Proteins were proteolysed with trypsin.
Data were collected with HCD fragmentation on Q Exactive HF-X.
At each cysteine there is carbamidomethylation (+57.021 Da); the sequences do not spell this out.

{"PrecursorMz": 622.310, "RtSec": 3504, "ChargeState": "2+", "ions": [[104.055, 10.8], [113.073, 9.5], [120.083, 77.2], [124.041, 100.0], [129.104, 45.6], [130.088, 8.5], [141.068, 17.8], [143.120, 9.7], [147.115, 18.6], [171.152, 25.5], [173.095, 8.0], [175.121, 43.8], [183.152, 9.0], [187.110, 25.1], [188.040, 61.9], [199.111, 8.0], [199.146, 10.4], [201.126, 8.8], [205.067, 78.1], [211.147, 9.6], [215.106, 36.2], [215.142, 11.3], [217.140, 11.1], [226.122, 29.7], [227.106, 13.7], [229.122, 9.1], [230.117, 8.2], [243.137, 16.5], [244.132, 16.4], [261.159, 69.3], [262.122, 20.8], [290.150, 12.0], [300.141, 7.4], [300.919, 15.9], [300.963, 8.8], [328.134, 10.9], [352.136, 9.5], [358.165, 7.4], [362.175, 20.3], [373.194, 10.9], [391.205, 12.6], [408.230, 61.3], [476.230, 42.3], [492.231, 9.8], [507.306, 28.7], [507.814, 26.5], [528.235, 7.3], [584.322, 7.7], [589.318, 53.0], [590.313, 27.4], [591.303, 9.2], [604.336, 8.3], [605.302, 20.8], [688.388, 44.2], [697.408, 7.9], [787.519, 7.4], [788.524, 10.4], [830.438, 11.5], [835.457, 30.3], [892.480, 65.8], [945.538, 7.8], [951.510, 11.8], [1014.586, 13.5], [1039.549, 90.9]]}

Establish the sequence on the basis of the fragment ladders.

Since the precursor at m/z 622.310 has charge 2+, its neutral mass is 1242.605 Da.

y series, read from the C-terminus, beginning at water plus a proton (19.018):
y1 175.121: +156.103 = R
y2 290.150: +115.029 = D
y3 476.230: +186.080 = W
y4 589.318: +113.088 = L/I
y5 688.388: +99.070 = V
y6 835.457: +147.069 = F
y7 892.480: +57.023 = G
y8 1039.549: +147.069 = F
MH+ - last y ion: 204.06 = possibly G + M(+15.99) (order not shown)

b series (read from the N-terminus; start 1.007, a proton):
b2 205.067: +204.060 = possibly G + M(+15.99) (order not shown)
b3 352.136: +147.069 = F

The steps fix [204.060]FGFVLWDR, where a mass stands for residues that they leave open. L is written for L/I.

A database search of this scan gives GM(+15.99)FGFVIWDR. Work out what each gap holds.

204.060 Da is GM(+15.99), whose residues add up to 204.057.
The peptide's calculated mass is 1242.586 Da.

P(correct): 99%
What each peak is: 175.121 = y1 +R | 290.150 = y2 +D | 476.230 = y3 +W | 589.318 = y4 +I | 688.388 = y5 +V | 835.457 = y6 +F | 892.480 = y7 +G | 1039.549 = y8 +F | 205.067 = b2 +GM(+15.99) | 352.136 = b3 +F | 141.068 = b2-CH4SO | 492.231 = b5-CH4SO | 591.303 = b6-CH4SO | 590.313 = precursor-CH4SO^2 | 104.055 = M immonium | 120.083 = F immonium